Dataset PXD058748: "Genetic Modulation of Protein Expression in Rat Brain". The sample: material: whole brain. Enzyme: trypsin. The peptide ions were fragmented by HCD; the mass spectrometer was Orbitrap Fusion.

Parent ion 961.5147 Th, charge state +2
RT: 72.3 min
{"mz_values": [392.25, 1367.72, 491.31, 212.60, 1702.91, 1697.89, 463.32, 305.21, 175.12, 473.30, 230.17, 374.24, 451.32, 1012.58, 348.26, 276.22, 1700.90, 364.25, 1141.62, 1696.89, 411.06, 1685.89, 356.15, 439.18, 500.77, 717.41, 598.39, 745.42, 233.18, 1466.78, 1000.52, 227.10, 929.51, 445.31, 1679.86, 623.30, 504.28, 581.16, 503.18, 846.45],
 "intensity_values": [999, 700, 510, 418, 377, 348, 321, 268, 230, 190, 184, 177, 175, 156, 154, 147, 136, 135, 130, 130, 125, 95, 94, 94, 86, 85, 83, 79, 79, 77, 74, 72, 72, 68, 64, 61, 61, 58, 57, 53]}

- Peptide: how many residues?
  Length: 14 residues.

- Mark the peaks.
  y1 +R = 175.12 | y4 +SLE = 504.28 | y6 +LQ = 745.42 | b1 +[TMTpro]-S = 392.25 | b2 +V = 491.31 | b4 +PE = 717.41 | b5 +E = 846.45 | y9-CH4SO = 1012.58 | y10-CH4SO = 1141.62 | y12-CH4SO = 1367.72 | y13-CH4SO = 1466.78 | b2-H2O = 473.30 | b7-CH4SO = 1000.52 | a1 = 364.25 | a2 = 463.32 | p-CH4SO++ = 929.51 | PEE internal = 356.15 | PEEM[Oxidation] internal = 503.18 | cleaved tag = 305.21

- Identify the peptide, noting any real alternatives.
  [TMTpro]-SVPEEM[Oxidation]ALLQSLER 0.99

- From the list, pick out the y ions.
  y1, y4 and y6.